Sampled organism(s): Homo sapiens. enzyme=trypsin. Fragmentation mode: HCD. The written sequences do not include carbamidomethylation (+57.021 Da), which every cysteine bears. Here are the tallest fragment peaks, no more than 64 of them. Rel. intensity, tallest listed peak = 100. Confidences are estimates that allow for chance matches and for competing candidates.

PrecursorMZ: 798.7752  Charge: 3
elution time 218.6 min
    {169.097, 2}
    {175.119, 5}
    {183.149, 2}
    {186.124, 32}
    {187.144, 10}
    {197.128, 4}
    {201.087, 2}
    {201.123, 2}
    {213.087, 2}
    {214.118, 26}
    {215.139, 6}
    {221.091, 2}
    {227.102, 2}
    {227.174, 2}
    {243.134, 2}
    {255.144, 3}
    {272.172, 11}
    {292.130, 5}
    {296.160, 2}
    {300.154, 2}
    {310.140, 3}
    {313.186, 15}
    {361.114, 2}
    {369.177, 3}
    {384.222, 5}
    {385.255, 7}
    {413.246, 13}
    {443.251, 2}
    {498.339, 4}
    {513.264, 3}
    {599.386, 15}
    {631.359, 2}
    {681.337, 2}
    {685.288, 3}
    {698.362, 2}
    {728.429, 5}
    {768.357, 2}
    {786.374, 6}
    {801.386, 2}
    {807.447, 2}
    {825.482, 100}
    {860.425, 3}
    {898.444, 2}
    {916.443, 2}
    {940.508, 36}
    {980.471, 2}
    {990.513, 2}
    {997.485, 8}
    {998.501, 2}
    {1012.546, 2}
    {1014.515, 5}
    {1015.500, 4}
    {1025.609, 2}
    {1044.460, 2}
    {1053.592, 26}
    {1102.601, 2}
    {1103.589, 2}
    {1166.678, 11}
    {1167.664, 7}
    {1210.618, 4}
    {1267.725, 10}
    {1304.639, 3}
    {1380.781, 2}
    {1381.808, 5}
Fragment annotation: 175.119 y1 +R, 272.172 y2 +P, 385.255 y3 +L, 498.339 y4 +L, 599.386 y5 +T, 728.429 y6 +E, 825.482 y7 +P, 413.246 y7++, 940.508 y8 +D, 1053.592 y9 +I, 1166.678 y10 +L, 1267.725 y11 +T, 214.118 b2 +NV, 313.186 b3 +V, 384.222 b4 +A, 513.264 b5 +E, 786.374 b7 +CL, 255.144 y2-NH3, 296.160 b3-NH3, 1210.618 b11-H2O, 186.124 a2, 187.144 int LT-CO, 197.128 int LT-H2O, 201.087 int AE, 213.087 int DP, 215.139 int LT, 227.102 int PE, 227.174 int LI, 300.154 int VAE, 361.114 int AEC, 443.251 int TLID
Proposed peptides: {"NVVAECLGK[Carbamyl]LTLIDPETLLPR": 0.99}
Modifications: carbamylation on K9; Elemental formula: C105H180N28O33S; Calculated monoisotopic mass: 2393.2988 Da; Error: +2.1 ppm; Share of listed intensity explained: 80%; Protein: Cullin-associated NEDD8-dissociated protein 1 (CAND1, Q86VP6); Neutral mass: 2393.304 Da; Order not shown by the fragments: N1-V2, C6-L7, G8-L10